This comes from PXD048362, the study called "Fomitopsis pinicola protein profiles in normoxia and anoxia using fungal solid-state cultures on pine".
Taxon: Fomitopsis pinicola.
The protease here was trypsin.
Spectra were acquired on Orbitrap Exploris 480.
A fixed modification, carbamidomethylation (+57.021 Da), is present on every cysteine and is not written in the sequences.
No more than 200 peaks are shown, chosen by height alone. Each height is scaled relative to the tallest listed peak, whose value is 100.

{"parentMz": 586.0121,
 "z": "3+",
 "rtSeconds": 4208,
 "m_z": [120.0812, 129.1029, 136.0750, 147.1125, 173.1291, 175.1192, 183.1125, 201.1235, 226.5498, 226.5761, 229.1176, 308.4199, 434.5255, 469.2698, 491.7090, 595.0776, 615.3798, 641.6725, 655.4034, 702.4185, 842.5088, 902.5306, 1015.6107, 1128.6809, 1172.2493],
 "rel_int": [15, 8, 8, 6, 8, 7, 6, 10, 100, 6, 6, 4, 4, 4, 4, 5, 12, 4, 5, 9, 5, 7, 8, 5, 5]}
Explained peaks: y1-H2O (129.10); y1 (147.11); a2 (201.12); b2 (229.12); y6 (615.38); y7 (702.42); y9 (902.53); y10 (1015.61)
Best candidate: IDSIQALLTVSPGKVSK 90%
Theoretical neutral mass: 1755.0142 Da | Error: +0.2 ppm | Share of listed intensity explained: 25% | Bond coverage: 6 of 16 | Protein match: Aspartate--tRNA ligase, cytoplasmic (FOMPIDRAFT_1014148, S8EJ70) | Protein positions: 125-141 | Residues whose order the peaks leave open: I1-D2, S3-L7, T9-V10, P12-S16